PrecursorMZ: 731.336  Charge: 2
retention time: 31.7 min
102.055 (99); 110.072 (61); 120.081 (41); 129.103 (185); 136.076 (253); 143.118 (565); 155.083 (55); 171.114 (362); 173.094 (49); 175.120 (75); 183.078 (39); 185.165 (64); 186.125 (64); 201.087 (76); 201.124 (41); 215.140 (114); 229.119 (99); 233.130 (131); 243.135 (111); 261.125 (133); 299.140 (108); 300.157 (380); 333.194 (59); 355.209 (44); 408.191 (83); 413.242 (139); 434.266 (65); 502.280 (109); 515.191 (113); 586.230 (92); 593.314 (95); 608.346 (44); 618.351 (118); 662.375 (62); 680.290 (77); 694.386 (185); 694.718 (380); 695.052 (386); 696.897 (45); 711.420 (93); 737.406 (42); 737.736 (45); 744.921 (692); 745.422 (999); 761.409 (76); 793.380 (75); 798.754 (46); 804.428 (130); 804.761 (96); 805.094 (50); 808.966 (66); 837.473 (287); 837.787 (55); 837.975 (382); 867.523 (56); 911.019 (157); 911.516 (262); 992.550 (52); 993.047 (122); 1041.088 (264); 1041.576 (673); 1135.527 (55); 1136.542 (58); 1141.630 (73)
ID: YYDNLLSEEMGK (confidence 90%)
PTMs: none
Chemical formula: C64H96N14O23S
Fragment matches: 102.055 is imm. E; 129.103 is y1-H2O; 136.076 is imm. Y; 186.125 is y2-H2O; 299.140 is a2; 680.290 is y6; 793.380 is y7; 1135.527 is y10

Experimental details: The sample derives from Desulfofundulus sp. TPOSR. Sample conditions: strain: TPOSR (DSM 110707); genome: GCF_011393055.1; material: cells; treatment: lactate (20 mM) as electron donor; time: mid-exponential phase. The proteins were cleaved with trypsin. Note that the data were acquired on Orbitrap Exploris 480 with HCD fragmentation.